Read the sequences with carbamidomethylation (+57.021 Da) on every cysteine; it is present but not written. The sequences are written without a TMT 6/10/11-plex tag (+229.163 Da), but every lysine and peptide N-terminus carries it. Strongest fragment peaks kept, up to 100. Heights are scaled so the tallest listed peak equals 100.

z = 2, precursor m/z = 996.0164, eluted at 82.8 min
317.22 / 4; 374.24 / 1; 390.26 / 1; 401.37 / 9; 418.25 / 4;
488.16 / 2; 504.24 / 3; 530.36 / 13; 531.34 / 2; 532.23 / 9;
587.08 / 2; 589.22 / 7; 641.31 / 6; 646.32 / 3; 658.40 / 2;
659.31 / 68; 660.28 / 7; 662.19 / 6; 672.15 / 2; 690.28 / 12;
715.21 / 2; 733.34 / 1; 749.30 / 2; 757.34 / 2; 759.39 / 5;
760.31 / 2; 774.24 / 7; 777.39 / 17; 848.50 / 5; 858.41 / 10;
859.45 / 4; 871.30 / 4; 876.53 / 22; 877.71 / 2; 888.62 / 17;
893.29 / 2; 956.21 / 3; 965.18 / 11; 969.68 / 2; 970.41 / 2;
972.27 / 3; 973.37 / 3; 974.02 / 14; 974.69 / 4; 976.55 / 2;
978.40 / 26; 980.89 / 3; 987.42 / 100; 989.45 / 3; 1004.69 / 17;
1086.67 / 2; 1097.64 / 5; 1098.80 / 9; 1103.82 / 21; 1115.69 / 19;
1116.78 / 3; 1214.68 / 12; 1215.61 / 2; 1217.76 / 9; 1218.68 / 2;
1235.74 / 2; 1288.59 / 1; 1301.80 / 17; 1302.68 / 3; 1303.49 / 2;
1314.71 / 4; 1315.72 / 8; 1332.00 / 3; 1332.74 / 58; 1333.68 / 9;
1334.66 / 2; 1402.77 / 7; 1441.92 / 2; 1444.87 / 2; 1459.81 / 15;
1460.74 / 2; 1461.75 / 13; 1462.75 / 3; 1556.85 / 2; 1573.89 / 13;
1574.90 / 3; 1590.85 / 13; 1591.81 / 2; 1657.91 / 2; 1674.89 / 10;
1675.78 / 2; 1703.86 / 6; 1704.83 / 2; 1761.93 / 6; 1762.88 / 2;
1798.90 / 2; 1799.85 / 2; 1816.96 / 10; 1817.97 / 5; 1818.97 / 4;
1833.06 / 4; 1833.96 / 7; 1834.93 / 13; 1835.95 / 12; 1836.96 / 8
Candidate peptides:
1. STNGTSVQVNDEEILR (99%)
Modifications: only the fixed ones | Calculated monoisotopic mass: 1990.0170 Da | Precursor mass error: +0.6 ppm | Intensity explained: 74% | Backbone bonds with an ion: 15 of 15 | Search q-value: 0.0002 | From protein: Threonine synthase (PAPYR_2661, A0ABQ8UNS8) | Protein positions: 334-349 | Organism: Paratrimastix pyriformis | Observed mass: 1990.018 Da
What each peak is: 401.37 -> y3, 530.36 -> y4, 659.31 -> y5, 888.62 -> y7, 1115.69 -> y9, 1214.68 -> y10, 1301.80 -> y11, 1402.77 -> y12, 1459.81 -> y13, 1573.89 -> y14, 1674.89 -> y15, 317.22 -> b1, 418.25 -> b2, 532.23 -> b3, 690.28 -> b5, 777.39 -> b6, 876.53 -> b7, 1004.69 -> b8, 1103.82 -> b9, 1217.76 -> b10, 1332.74 -> b11, 1461.75 -> b12, 1590.85 -> b13, 1703.86 -> b14, 1816.96 -> b15, 1097.64 -> y9-H2O, 759.39 -> b6-H2O, 858.41 -> b7-H2O, 1086.67 -> b9-NH3, 1314.71 -> b11-H2O, 1315.72 -> b11-NH3, 504.24 -> a3, 848.50 -> a7, 976.55 -> a8, 987.42 -> precursor-H2O++, 531.34 -> y4 13C, 660.28 -> y5 13C, 877.71 -> b7 13C, 1116.78 -> y9 13C, 1215.61 -> y10 13C, 1218.68 -> b10 13C, 1302.68 -> y11 13C, 1333.68 -> b11 13C, 1460.74 -> y13 13C, 1462.75 -> b12 13C, 1574.90 -> y14 13C, 1591.81 -> b13 13C, 1675.78 -> y15 13C, 1704.83 -> b14 13C, 1817.97 -> b15 13C

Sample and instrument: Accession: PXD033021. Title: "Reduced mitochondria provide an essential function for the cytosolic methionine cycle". Organism(s): Paratrimastix pyriformis. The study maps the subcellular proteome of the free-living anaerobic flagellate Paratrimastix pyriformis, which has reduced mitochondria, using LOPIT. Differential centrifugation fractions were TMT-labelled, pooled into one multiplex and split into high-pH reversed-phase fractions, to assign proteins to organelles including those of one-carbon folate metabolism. Recorded for this sample: material: cells; tmt channels: differential centrifugation subcellular fractions (LOPIT). Digestion protease: trypsin. The measurements used Orbitrap Fusion as the mass spectrometer and CID for fragmentation. Fragment masses are of low resolution, good to about 0.5 m/z.